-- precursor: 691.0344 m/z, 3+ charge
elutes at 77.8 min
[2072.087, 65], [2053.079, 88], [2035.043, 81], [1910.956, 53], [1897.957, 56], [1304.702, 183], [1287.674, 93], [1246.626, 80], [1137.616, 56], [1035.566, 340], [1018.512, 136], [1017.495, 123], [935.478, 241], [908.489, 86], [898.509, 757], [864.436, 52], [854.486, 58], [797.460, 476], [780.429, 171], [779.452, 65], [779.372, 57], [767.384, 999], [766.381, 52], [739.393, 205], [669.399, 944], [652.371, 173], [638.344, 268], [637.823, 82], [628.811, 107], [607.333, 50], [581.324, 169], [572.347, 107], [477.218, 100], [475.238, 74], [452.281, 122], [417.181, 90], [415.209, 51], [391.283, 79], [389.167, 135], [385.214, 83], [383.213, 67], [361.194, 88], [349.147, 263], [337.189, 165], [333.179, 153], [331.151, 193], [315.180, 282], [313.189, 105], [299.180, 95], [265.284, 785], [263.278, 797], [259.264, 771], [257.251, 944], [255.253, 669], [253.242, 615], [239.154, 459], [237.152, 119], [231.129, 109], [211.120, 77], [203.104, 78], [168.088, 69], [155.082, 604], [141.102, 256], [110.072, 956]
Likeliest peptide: (+304.21)-FEGEPATHTQPGVQLR
Match confidence: almost certain, 99%
Not ruled out: none close
Chemical formula: C85[13C]7H144N24[15N]2O28; Calculated monoisotopic mass: 2070.0819 Da; Precursor mass error: -0.3 ppm; Matched intensity: 45%; Cleavages seen: 11 of 15; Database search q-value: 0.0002; Stretches of unproven order: G12-R16
Ions assigned:
b4	767.384
imm. H	110.072
y6	669.399
y8	898.509
int. PG	155.082
y7	797.460
y9	1035.566
b3	638.344
b6	935.478
a4	739.393
y12	1304.702
y6-NH3	652.371
y7-NH3	780.429
b2	581.324
b7-H2O	1018.512
b1	452.281
y5	572.347
b9-H2O++	628.811
y12-NH3	1287.674
b9++	637.823
b5	864.436

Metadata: The sample was obtained from Cricetulus griseus. Cell pellets lysed in RIPA, reduced/alkylated, on-bead trypsin digestion (KingFisher), TMTpro 16plex labeling, mixed, high-pH reversed-phase fractionation; nanoLC on Aurora C18 column with timsTOF Pro in DDA-PASEF positive mode. Sample details: run type: fraction series; strain: CHO-K1 GS; material: cells; extract: tryptic peptides, high pH reversed-phase fraction; fraction: fraction 2. Cleavage enzyme: trypsin. Data acquired on timsTOF Pro.